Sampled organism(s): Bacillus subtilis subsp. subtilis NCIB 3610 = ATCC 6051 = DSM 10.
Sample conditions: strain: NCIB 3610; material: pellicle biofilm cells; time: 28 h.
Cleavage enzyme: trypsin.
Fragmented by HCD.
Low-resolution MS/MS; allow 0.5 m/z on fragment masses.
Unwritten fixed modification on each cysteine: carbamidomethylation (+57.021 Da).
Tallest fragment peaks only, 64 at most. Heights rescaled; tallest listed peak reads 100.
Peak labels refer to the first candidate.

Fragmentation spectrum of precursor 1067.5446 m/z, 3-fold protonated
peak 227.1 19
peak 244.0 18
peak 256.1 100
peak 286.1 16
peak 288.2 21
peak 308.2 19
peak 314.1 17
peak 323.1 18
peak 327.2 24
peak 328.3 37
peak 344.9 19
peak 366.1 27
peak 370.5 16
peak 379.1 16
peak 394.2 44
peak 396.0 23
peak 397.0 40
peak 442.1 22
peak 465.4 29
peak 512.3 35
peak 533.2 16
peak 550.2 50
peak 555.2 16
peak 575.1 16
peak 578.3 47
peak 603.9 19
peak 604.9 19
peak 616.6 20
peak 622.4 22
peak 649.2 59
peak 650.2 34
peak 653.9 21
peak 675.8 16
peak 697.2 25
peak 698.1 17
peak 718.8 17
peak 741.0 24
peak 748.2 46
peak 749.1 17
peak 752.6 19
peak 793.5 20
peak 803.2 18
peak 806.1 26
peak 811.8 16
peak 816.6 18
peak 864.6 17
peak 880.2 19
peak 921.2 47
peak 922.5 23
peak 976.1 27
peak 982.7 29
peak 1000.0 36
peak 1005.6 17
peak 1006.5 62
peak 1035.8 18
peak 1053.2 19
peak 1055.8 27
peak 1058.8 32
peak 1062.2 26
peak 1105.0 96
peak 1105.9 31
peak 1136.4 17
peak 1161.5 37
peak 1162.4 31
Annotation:
mz,ion
793.5,y6
922.5,y7
512.3,y8++
653.9,y11++
1105.0,y21++
1161.5,y22++
921.2,y26+++
982.7,y29+++
256.1,b3
327.2,b4
578.3,b7
649.2,b8
748.2,b9
1136.4,b13
314.1,y2-NH3
366.1,b5-H2O
1006.5,y30+++ or y8-NH3
749.1,b9 iso1
Interpretation: ALAAGGHAVMLGSLLAGTSESPGETEIYQ(deam)GRR [0.80]
Measured neutral mass: 3199.612 Da